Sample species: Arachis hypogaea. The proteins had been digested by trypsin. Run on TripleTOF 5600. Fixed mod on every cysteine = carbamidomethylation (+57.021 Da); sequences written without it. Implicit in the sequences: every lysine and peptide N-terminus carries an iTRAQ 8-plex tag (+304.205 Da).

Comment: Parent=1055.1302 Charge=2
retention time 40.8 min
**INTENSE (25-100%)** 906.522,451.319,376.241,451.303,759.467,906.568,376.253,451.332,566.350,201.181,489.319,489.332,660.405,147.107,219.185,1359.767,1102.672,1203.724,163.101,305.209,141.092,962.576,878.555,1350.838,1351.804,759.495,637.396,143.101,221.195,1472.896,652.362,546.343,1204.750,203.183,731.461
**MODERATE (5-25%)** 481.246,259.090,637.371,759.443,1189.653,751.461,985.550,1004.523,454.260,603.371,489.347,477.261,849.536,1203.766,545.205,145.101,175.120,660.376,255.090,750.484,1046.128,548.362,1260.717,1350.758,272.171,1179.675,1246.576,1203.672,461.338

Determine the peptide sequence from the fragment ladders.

The precursor, m/z 1055.1302 with charge state 2+, has neutral mass 2108.246 Da.

Start at 19.018 (water plus a proton) and follow the y series from the C-terminus:
y1 451.319: +432.301 = K(+304.21)
y2 566.350: +115.031 = D
y3 637.371: +71.021 = A
y5 849.536: +212.165 = a gap consistent with L/I + V
y ion 1203.724: +354.188 = a gap of unknown composition
Step from the final y ion to the whole peptide (MH+): 905.53 = a gap of unknown composition

Start at 1.007 (a proton) and follow the b series from the N-terminus:
b1 376.253: +375.246 = A with the terminal +304.21
b2 489.332: +113.079 = L/I
b ion 603.371: +114.039 = tentatively N, or G + G
b ion 660.405: +57.034 = G
b ion 759.467: +99.062 = V
b ion 906.522: +147.055 = F
b ion 1260.717: +354.195 = a gap of unknown composition
b ion 1359.767: +99.050 = V

b 1359.767 plus y 637.371 differs from the neutral mass plus two protons by 113.12 = L/I

The steps fix AL[114.039]GVF[354.195]VLADK, where a mass stands for residues that they leave open. Mass does not tell L from I, so L stands for either.

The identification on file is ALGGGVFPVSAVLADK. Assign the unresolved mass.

- GG: calculated 114.043, observed 114.039
- PVSA: calculated 354.190, observed 354.195
Its calculated mass is 2108.245 Da, and the precursor gives 2108.246.

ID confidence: 99%
Ions assigned: 451.319 [y1] | 566.350 [y2] | 637.371 [y3] | 849.536 [y5] | 1203.724 [y9] | 376.253 [b1] | 489.332 [b2] | 603.371 [b4] | 660.405 [b5] | 759.467 [b6] | 906.522 [b7] | 1102.672 [b9] | 1260.717 [b11] | 1359.767 [b12] | 1472.896 [b13] | 461.338 [a2] | 1046.128 [precursor-18^2]